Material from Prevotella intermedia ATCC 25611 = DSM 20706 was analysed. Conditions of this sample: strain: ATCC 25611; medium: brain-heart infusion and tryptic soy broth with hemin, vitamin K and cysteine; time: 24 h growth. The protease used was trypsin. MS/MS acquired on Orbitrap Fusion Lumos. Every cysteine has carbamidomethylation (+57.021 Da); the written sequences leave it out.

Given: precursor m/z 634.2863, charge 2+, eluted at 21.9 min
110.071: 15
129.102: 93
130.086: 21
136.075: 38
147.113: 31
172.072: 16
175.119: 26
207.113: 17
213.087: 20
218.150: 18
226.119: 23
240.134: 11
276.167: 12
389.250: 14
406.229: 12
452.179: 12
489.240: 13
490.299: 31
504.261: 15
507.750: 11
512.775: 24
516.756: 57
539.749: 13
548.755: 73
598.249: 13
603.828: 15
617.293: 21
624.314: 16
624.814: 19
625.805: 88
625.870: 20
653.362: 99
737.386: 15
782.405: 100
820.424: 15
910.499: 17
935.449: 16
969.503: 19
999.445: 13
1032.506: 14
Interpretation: GNPDM[Oxidation]AM[Oxidation]LSTAK
Match probability: 99%
Runners-up: none
Formula: C50H86N14O20S2
Calculated mass: 1266.5584 Da
Precursor mass error: -0.3 ppm
Precursor neutral mass: 1266.558 Da
Identified fragments: 129.10 y1-18 | 130.09 y1-17 | 147.11 y1 | 172.07 b2 | 218.15 y2 | 406.23 y4 | 516.76 y10-64^2 | 539.75 y10-18^2 | 548.76 y10^2 | 737.39 y7 | 820.42 y8-64 | 935.45 y9-64 | 999.45 y9 | 1032.51 y10-64